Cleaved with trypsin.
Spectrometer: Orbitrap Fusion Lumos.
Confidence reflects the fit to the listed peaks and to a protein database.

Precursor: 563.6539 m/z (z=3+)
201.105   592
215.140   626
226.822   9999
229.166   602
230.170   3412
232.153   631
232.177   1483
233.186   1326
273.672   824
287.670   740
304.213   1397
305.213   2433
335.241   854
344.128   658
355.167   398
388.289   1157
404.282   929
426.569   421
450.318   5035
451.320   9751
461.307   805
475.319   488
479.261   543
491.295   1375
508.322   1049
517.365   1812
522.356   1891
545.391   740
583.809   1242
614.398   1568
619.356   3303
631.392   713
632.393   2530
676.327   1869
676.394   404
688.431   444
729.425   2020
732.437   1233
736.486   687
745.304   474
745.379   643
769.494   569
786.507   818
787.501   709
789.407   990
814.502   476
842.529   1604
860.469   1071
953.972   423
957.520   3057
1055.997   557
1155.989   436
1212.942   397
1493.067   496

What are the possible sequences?
(tmtpro)-WQIPMDAGVVLR
Estimated confidence: very strong

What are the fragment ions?
whole tag	305.213
y9^2	479.261
b1	491.295
y6	614.398
b2	619.356
y7	729.425
b3	732.437
y8	860.469
y9	957.520

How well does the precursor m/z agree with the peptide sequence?
Calculated m/z 563.6541 implies an error of -0.3 ppm.